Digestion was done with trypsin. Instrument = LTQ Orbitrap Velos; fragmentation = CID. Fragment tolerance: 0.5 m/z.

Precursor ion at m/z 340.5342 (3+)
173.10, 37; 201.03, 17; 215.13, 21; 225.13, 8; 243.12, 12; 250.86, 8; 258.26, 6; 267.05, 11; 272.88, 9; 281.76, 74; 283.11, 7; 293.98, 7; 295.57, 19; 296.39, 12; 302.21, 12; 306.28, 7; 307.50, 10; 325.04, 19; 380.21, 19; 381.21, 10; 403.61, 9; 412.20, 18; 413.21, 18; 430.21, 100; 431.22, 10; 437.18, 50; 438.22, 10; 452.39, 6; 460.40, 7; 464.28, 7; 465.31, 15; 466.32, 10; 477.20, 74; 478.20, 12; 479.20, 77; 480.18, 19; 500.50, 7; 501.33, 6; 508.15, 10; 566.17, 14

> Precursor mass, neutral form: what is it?
In daltons, 1018.581, from (m/z − 1.00728) × 3.

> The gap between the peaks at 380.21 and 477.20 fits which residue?
The separation is 96.99, consistent with proline (P) at residue mass 97.05.

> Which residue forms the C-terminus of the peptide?
Lysine, i.e. K.

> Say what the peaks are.
y2 +FK(+8.01) (302.21), y3 +Q (430.21), b3 +K(+8.01)EN (380.21), b4 +P (477.20), b5²⁺ +L (295.57), y3-H2O (412.20), y3-NH3 (413.21), y3 M+1 (431.22), b4 M+1 (478.20)

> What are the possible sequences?
K(+8.01)ENPLQFK(+8.01) - high, 95%

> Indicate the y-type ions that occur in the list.
y2 and y3.